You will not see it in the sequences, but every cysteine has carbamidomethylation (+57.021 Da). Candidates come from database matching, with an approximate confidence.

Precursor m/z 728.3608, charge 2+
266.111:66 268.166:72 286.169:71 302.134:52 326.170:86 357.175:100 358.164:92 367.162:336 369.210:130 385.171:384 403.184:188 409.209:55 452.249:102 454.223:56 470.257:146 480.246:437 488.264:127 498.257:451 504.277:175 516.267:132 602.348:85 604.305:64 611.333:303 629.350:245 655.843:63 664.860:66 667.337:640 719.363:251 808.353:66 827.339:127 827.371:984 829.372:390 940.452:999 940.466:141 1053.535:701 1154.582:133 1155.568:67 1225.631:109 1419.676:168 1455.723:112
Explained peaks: y7 = 940.45 | y6 = 827.37 | y8 = 1053.54 | y5 = 667.34 | b5-H2O = 498.26 | b4-H2O = 385.17 | b6-H2O = 611.33 | prec-H2O++ = 719.36 | b6 = 629.35 | b4 = 403.18 | y4 = 504.28 | y9 = 1154.58 | b5 = 516.27 | y10 = 1225.63 | y10-H2O++ = 604.31 | b3 = 302.13
Call: ETATLICYEVTR
Assignment confidence: 0.99
Other possibilities: n/a
Modifications: only the fixed ones
Calculated monoisotopic mass: 1454.7075 Da
Share of listed intensity explained: 65%
Bonds covered: 7 of 11
Protein: Uracil phosphoribosyltransferase (upp, B8GYP3)
Order taken from the database: E1-T2, E9-R12

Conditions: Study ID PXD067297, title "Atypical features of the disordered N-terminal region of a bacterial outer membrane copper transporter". Source organism: Caulobacter vibrioides NA1000. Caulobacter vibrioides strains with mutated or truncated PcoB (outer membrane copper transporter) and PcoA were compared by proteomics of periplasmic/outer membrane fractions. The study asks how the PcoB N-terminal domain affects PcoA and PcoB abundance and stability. Sample details: strain: NA1000; medium: PYE. The proteins were cleaved with trypsin. Acquisition was done on timsTOF Pro.